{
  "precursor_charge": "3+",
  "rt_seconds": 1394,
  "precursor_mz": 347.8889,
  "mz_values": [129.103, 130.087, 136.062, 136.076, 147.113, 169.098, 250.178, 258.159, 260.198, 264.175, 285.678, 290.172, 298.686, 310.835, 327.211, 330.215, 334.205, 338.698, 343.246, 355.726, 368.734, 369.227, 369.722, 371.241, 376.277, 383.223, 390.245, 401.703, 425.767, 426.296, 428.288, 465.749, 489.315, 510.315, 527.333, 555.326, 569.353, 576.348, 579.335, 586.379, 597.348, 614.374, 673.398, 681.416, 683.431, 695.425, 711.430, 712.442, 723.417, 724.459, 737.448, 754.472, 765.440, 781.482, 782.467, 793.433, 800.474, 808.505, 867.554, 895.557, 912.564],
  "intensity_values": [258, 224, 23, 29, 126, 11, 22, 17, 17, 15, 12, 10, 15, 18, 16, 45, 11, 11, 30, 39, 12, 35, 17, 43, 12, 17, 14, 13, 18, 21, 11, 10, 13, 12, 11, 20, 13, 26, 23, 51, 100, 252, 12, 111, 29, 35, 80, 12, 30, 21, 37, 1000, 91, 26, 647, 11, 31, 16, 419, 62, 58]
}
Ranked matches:
  RLRTSPALK (99%)
Mods: none; Molecular formula: C45H84N16O12; Calculated mass: 1040.6455 Da; Mass error: -0.6 ppm; Cleavages seen: 6 of 8; Organism: Homo sapiens; Observed mass: 1040.645 Da; Order taken from the database: R1-R3
Peak labels:
754.472  a7
782.467  b7
867.554  a8
129.103  y1-H2O
614.374  b5
130.087  y1-NH3
147.113  y1
597.348  b5-NH3
765.440  b7-NH3
711.430  b6
895.557  b8
586.379  a5
371.241  internal LRT
683.431  a6
426.296  b3
383.223  b7-NH3 2+
258.159  internal RT
260.198  y2
264.175  b4 2+
298.686  b5-H2O 2+
510.315  b4-NH3
169.098  internal PA
428.288  y4

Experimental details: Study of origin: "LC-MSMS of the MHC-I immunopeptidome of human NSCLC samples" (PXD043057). The sample comes from Homo sapiens. Sample details: material: lung tumor tissue; clinical group: non-small cell lung carcinoma; extract: MHC class I immunoprecipitation (W6/32), eluted peptides. Peptides analyzed as is, no protease digest. The instrument in this experiment was orbitrap.